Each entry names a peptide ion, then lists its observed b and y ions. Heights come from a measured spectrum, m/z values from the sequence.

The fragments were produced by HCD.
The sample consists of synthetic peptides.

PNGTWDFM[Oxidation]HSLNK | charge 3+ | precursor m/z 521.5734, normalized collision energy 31
(147.113 : 100) "y1"|(212.103 : 97) "b2"|(733.330 : 83) "y12++"|(598.331 : 83) "y5"|(676.309 : 75) "y11++"|
(461.272 : 68) "y4"|(597.274 : 67) "y9++"|(261.156 : 57) "y2"|(671.278 : 54) "b6"|(446.721 : 42) "y7++"|
(1007.461 : 36) "y8"|(745.366 : 31) "y6"|(374.240 : 31) "y3"|(504.234 : 27) "y8++"|(299.669 : 25) "y5++"|
(269.124 : 24) "b3"|(647.798 : 23) "y10++"|(1193.541 : 22) "y9"|(892.435 : 21) "y7"|(370.172 : 21) "b4"|
(818.347 : 15) "b7"|(595.240 : 13) "b10++"|(708.804 : 12) "b12++"|(131.081 : 9) "y2++"

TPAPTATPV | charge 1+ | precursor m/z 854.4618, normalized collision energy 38
(270.145 : 100) "b3"|(199.108 : 85) "b2"|(215.139 : 61) "y2"|(367.198 : 17) "b4"|(539.282 : 12) "b6"|
(316.187 : 12) "y3"|(468.245 : 12) "b5"|(585.324 : 4) "y6"|(640.330 : 3) "b7"|(656.361 : 1) "y7"

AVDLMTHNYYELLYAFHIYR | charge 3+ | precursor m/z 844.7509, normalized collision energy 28
(969.494 : 100) "y7"|(806.431 : 73) "y6"|(669.295 : 63) "b11++"|(735.394 : 46) "y5"|(1337.583 : 43) "b11"|
(725.837 : 41) "b12++"|(485.251 : 32) "y7++"|(588.325 : 28) "y4"|(1082.578 : 27) "y8"|(286.140 : 26) "b3"|
(1045.477 : 22) "b9"|(175.119 : 21) "y1"|(1001.994 : 21) "y15++"|(1067.514 : 17) "y16++"|(171.113 : 16) "b2"|
(1181.570 : 16) "y18++"|(1450.667 : 15) "b12"|(338.182 : 14) "y2"|(951.470 : 14) "y14++"|(782.379 : 14) "b13++"|
(451.266 : 12) "y3"|(1195.662 : 8) "y9"|(368.200 : 7) "y5++"|(1563.751 : 7) "b13"|(1208.541 : 7) "b10"|
(541.793 : 7) "y8++"|(882.414 : 6) "b8"|(530.264 : 5) "b5"|(403.719 : 4) "y6++"

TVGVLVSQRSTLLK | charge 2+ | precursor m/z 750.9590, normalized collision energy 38
(258.145 : 100) "b3"|(201.123 : 64) "b2"|(1144.705 : 56) "y10"|(147.113 : 56) "y1"|(932.552 : 48) "y8"|
(1031.621 : 46) "y9"|(1300.795 : 43) "y12"|(357.213 : 23) "b4"|(260.197 : 18) "y2"|(1128.637 : 10) "b11"|
(650.901 : 10) "y12++"|(1241.721 : 8) "b12"|(845.520 : 8) "y7"|(470.297 : 7) "b5"|(572.856 : 6) "y10++"|
(1243.773 : 6) "y11"|(373.281 : 2) "y3"|(561.361 : 2) "y5"|(1354.805 : 2) "b13"|(516.314 : 2) "y9++"|
(940.557 : 2) "b9"|(700.435 : 2) "y13++"|(622.390 : 2) "y11++"|(1027.589 : 2) "b10"

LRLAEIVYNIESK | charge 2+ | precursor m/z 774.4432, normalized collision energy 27
(234.145 : 100) "y2"|(1314.742 : 69) "b11"|(795.509 : 50) "b7"|(1072.615 : 42) "b9"|(363.187 : 32) "y3"|
(1185.699 : 30) "b10"|(958.572 : 27) "b8"|(753.378 : 21) "y6"|(696.440 : 21) "b6"|(147.113 : 20) "y1"|
(536.811 : 17) "b9++"|(590.314 : 16) "y5"|(1401.774 : 16) "b12"|(476.271 : 14) "y4"|(583.356 : 14) "b5"|
(593.353 : 13) "b10++"|(852.446 : 10) "y7"|(479.790 : 9) "b8++"|(1278.694 : 8) "y11"|(965.530 : 8) "y8"|
(270.192 : 7) "b2"|(1165.610 : 5) "y10"|(657.874 : 4) "b11++"|(398.258 : 4) "b7++"|(1094.573 : 3) "y9"|
(701.390 : 2) "b12++"|(454.314 : 2) "b4"|(383.277 : 2) "b3"|(717.901 : 2) "y12++"

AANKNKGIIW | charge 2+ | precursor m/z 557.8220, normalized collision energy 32
(205.097 : 100) "y1"|(797.463 : 87) "b8"|(318.181 : 67) "y2"|(910.547 : 50) "b9"|(143.081 : 37) "b2"|
(455.777 : 30) "b9++"|(399.235 : 24) "b8++"|(486.785 : 22) "y8++"|(730.425 : 19) "y6"|(684.379 : 19) "b7"|
(972.562 : 15) "y8"|(627.357 : 14) "b6"|(522.303 : 14) "y9++"|(499.262 : 13) "b5"|(858.520 : 13) "y7"|
(257.124 : 8) "b3"|(616.382 : 7) "y5"|(342.693 : 4) "b7++"|(429.763 : 3) "y7++"|(488.287 : 1) "y4"

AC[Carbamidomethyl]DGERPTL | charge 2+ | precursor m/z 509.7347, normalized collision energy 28
(787.394 : 100) "y7"|(672.367 : 32) "y6"|(474.216 : 26) "y8++"|(232.075 : 24) "b2"|(330.202 : 20) "y3"|
(347.102 : 7) "b3"|(132.102 : 6) "y1"|(689.267 : 6) "b6"|(486.303 : 5) "y4"|(947.425 : 4) "y8"

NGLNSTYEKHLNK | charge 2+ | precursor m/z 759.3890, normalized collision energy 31
(172.072 : 100) "b2"|(285.156 : 99) "b3"|(1233.622 : 65) "y10"|(261.156 : 57) "y2"|(1119.579 : 50) "y9"|
(931.500 : 47) "y7"|(511.299 : 42) "y4"|(673.857 : 40) "y11++"|(617.315 : 37) "y10++"|(702.367 : 35) "y12++"|
(1032.547 : 34) "y8"|(147.113 : 30) "y1"

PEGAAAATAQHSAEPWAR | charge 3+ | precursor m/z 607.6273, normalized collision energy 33
(816.400 : 100) "y7"|(797.890 : 95) "y16++"|(529.288 : 90) "y4"|(227.103 : 80) "b2"|(953.459 : 68) "y8"|
(862.411 : 49) "y17++"|(284.124 : 47) "b3"|(733.860 : 45) "y14++"|(729.368 : 43) "y6"|(698.342 : 42) "y13++"|
(477.233 : 38) "y8++"|(355.161 : 36) "b4"|(1081.517 : 29) "y9"|(627.305 : 28) "y11++"|(662.823 : 27) "y12++"|
(1253.602 : 26) "y11"|(1152.554 : 24) "y10"|(175.119 : 21) "y1"|(426.198 : 21) "b5"|(658.331 : 19) "y5"|
(497.235 : 16) "b6"|(568.273 : 15) "b7"|(576.781 : 14) "y10++"|(1324.639 : 14) "y12"|(769.379 : 12) "y15++"|
(868.416 : 11) "b10"|(503.241 : 10) "b11++"|(669.320 : 8) "b8"|(740.357 : 7) "b9"|(246.156 : 7) "y2"|
(546.757 : 6) "b12++"|(1395.676 : 6) "y13"|(646.797 : 5) "b14++"|(541.262 : 4) "y9++"|(582.276 : 3) "b13++"|
(1292.587 : 2) "b14"|(1466.714 : 2) "y14"|(432.235 : 2) "y3"

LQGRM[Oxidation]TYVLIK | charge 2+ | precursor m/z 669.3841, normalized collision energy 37
(147.113 : 100) "y1"|(260.197 : 63) "y2"|(965.487 : 62) "b8"|(1078.571 : 38) "b9"|(866.419 : 29) "b7"|
(373.281 : 17) "y3"|(242.150 : 15) "b2"|(433.713 : 15) "b7++"|(703.356 : 9) "b6"|(455.272 : 9) "b4"|
(483.247 : 8) "b8++"|(442.252 : 6) "y7++"|(635.413 : 5) "y5"|(472.349 : 5) "y4"|(352.181 : 4) "b6++"|
(1191.655 : 3) "b10"|(736.460 : 3) "y6"

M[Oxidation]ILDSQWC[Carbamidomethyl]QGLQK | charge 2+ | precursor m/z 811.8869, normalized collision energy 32
(261.127 : 100) "b2"|(733.366 : 72) "y6"|(374.211 : 71) "b3"|(1249.563 : 67) "y10"|(919.445 : 67) "y7"|
(1134.536 : 59) "y9"|(1362.647 : 58) "y11"|(445.277 : 43) "y4"|(147.113 : 42) "y1"|(573.336 : 28) "y5"|
(275.171 : 13) "y2"|(1047.504 : 11) "y8"|(489.238 : 9) "b4"